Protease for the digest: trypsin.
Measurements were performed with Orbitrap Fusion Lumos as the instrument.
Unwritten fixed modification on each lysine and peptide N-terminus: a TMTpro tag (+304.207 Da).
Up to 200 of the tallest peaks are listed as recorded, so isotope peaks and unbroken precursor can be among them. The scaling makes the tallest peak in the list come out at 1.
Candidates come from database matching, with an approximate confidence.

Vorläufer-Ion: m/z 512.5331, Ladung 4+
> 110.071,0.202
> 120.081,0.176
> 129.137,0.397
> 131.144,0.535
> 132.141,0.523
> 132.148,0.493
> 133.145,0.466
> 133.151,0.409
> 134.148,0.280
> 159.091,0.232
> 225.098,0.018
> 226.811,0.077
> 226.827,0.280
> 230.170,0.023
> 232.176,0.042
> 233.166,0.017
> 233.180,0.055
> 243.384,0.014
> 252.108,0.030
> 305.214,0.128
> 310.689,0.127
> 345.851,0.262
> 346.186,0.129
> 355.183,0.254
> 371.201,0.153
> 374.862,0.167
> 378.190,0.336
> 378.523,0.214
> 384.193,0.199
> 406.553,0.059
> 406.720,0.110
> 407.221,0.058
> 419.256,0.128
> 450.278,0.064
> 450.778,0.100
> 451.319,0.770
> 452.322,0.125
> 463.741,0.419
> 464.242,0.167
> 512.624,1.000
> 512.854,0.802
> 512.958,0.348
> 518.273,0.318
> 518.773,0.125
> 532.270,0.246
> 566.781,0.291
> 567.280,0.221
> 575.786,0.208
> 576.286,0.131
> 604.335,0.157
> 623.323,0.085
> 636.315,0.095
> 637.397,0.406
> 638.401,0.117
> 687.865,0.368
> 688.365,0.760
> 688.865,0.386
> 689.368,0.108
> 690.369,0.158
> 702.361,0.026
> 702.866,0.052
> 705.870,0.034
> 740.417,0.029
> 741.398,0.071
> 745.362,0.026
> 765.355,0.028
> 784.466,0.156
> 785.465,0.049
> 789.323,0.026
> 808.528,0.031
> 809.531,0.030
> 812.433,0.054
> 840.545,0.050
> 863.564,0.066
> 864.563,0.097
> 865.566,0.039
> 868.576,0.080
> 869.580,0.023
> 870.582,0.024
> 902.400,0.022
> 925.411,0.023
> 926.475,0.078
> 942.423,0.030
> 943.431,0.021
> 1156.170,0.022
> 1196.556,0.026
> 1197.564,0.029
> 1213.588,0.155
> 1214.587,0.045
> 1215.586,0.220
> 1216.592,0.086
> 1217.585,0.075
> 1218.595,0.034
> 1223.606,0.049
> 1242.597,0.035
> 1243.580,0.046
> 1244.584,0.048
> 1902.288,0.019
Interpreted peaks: 451.319 y1, 131.144 tag reporter, 132.141 tag reporter, 132.148 tag reporter, 133.145 tag reporter, 463.741 b7^2, 133.151 tag reporter, 637.397 y2, 129.137 tag reporter, 566.781 b9-18^2, 134.148 tag reporter, 355.183 b8^3, 532.270 b8^2, 159.091 imm. W, 567.280 b9-18^2 isotope, 575.786 b9^2, 110.071 imm. H, 384.193 b9^3, 120.081 imm. F, 464.242 b7^2 isotope, 604.335 b4, 784.466 y3, 371.201 b5^2, 576.286 b9^2 isotope, 305.214 whole tag, 419.256 b1, 310.689 y2-17^2, 452.322 y1 isotope, 638.401 y2 isotope, 406.720 b6^2, 623.323 b10-18^2, 926.475 b7, 741.398 b5, 407.221 b6^2 isotope, 812.433 b6, 785.465 y3 isotope, 252.108 int(NH), 225.098 int(HS)
Top candidate: NAGGHANHSLFWK (prob. 99%)
Formula: C81[13C]14H141N23[15N]4O23
Theoretical neutral mass: 2046.1045 Da
Error: -0.6 ppm
Matched intensity: 52%
Bond coverage: 10 of 12
Measured neutral mass: 2046.103 Da
Specificity: one end was not made by the enzyme
Residues whose order the peaks leave open: A2-G4